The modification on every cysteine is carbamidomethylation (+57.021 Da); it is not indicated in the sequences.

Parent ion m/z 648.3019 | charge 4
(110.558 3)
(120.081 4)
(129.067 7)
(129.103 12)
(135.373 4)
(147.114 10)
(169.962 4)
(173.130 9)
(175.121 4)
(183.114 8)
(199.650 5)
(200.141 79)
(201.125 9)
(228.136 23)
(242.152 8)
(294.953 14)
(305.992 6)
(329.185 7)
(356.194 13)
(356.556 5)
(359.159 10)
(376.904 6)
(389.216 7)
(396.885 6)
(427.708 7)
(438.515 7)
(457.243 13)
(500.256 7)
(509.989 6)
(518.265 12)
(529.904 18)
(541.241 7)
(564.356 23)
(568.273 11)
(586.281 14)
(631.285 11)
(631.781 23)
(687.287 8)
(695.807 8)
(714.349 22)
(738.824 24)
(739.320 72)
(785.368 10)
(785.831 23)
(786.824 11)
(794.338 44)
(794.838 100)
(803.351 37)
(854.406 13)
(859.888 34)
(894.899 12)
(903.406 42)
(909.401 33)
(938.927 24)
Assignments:
120.081: immonium F
129.103: y1-H2O
147.114: y1
173.130: int. SL-CO
183.114: int. SL-H2O
200.141: a2
201.125: int. SL
228.136: b2
242.152: int. LQ
329.185: int. SLQ
356.194: b3
359.159: int. QTE
389.216: y3
457.243: b4
500.256: y4-H2O
518.265: y4
568.273: b5-H2O
586.281: b5
631.285: y10^2
687.287: y11-NH3^2
695.807: y11^2
714.349: b6
739.320: y12^2
794.338: y13-H2O^2
794.838: y13-NH3^2
803.351: y13^2
854.406: b8-H2O
859.888: y14^2
894.899: y15-NH3^2
903.406: y15^2
909.401: y7
938.927: y16^2
Possible sequences:
* NLQTEQASLQSENTHFEN(deam)ENQK (confidence 0.95)
Modifications: deamidation on N18 | Theoretical neutral mass: 2589.1579 Da | Error: +7.9 ppm | Species: Homo sapiens | Measured neutral mass: 2589.178 Da | Order not shown by the fragments: N1-L2, N13-H15, F16-N18, N20-Q21

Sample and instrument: The biological material was derived from Homo sapiens. Proteolysis: trypsin. The fragmentation method was HCD.